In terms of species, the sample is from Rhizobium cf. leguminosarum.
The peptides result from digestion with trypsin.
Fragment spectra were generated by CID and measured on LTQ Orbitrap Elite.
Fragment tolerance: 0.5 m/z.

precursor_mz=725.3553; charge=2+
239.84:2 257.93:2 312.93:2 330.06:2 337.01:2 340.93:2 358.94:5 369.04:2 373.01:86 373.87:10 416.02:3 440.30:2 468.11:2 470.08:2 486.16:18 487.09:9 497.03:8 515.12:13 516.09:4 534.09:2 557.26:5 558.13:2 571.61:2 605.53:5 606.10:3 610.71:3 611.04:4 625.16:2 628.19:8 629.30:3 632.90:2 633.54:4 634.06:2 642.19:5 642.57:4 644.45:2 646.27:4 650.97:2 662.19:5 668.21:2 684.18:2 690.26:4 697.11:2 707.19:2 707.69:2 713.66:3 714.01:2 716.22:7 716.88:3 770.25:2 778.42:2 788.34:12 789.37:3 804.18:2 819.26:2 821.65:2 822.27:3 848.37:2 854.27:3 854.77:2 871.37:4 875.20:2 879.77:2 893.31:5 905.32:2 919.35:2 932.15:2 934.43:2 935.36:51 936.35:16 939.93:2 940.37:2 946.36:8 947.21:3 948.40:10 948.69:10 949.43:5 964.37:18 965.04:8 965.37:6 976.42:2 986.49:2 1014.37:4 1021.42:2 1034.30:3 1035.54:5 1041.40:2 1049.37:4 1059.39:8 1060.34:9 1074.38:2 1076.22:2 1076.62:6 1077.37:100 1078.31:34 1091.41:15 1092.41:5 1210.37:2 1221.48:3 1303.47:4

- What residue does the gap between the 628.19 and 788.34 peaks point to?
  The gap amounts to 160.15; the matching residue is cysteine (C) with carbamidomethylation at residue mass 160.03.

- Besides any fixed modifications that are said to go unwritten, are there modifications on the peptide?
  Yes. To report: carbamidomethylation on C8.

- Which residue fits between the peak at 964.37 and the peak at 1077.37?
  The gap equals 113.00 and corresponds to leucine or isoleucine (L/I), which has a residue mass of 113.08.

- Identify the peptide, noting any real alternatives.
  TGAEGVFC(+57.02)AAIPEK (confident, 99%)

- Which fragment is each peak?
  257.93 → y2-H2O
340.93 → b4-H2O
373.01 → y3
373.87 → y3 isotope
416.02 → b5
486.16 → y4
497.03 → b6-H2O
515.12 → b6
516.09 → b6 isotope
557.26 → y5
558.13 → y5 isotope
610.71 → y11^2+
628.19 → y6
629.30 → y6 isotope
646.27 → y12^2+
662.19 → b7
716.22 → precursor-H2O^2+
770.25 → y7-H2O
788.34 → y7
789.37 → y7 isotope
804.18 → b8-H2O
822.27 → b8
875.20 → b9-H2O
893.31 → b9
935.36 → y8
936.35 → y8 isotope
946.36 → b10-H2O
947.21 → b10-H2O isotope
964.37 → b10
1049.37 → a11
1059.39 → b11-H2O
1060.34 → b11-NH3
1074.38 → y10-NH3
1077.37 → b11
1078.31 → b11 isotope
1091.41 → y10
1092.41 → y10 isotope
1303.47 → b13

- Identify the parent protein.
  Asparaginase (BMW22_14285, A0A1L3ZAB3, Rhizobium leguminosarum), residues 257 to 270 (not unique: other genes encoding it, 19).

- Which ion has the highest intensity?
  m/z 1077.37 is b11: the first 11 residues (TGAEGVFCAAI), charge 1+.

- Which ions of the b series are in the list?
  b5, b6, b7, b8, b9, b10, b11 and b13.

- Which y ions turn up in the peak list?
  y3, y4, y5, y6, y7, y8, y10, y11 and y12.